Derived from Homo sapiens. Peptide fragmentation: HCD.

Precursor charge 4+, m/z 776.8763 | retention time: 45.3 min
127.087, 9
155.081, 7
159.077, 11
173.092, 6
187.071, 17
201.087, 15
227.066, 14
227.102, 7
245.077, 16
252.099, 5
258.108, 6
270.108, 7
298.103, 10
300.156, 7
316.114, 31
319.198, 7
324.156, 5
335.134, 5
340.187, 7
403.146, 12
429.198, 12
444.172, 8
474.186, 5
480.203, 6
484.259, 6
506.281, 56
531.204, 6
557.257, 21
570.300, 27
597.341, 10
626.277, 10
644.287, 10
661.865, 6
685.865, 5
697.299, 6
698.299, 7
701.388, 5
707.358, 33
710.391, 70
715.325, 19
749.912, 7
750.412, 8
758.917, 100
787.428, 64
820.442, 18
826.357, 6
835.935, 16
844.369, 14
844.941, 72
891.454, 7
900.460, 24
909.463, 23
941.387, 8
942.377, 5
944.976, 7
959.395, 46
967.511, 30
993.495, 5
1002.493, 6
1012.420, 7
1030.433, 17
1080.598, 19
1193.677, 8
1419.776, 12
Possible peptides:
  (+42.01)-SKIGEEQSAEDAEDGPPELLFIHGGHTAK: 98%
PTMs: acetylation on the N-terminus
Monoisotopic mass: 3103.4734 Da
Error: +0.9 ppm
Backbone bonds with an ion: 15 of 28
Protein's organism: Homo sapiens
Measured neutral mass: 3103.476 Da
Order not shown by the fragments: S1-E10, G24-H26, T27-K29
Assigned peaks:
127.087	internal GP-CO
155.081	internal GP
159.077	internal SA
173.092	internal TA
187.071	internal GE
201.087	internal AE
227.066	internal ED-H2O
227.102	internal PE
245.077	internal ED
258.108	internal EQ
270.108	internal DGP
298.103	internal GEE-H2O
300.156	internal IGE
316.114	internal GEE
319.198	y3
324.156	internal PPE
340.187	internal PEL
403.146	internal SAED
429.198	internal IGEE
444.172	internal GEEQ
474.186	internal EEQS
484.259	y9++
506.281	y14+++
570.300	y6
597.341	y11++
644.287	b12++
661.865	y12++
701.388	y13-H2O++
707.358	y7
710.391	y13++
749.912	y14-H2O++
750.412	y14-H2O++ isotope
758.917	y14++
787.428	y15++
820.442	y8
835.935	y16-H2O++
844.941	y16++
900.460	y17-H2O++
909.463	y17++
944.976	y18++
967.511	y9
993.495	y19-H2O++
1002.493	y19++
1080.598	y10
1193.677	y11
1419.776	y13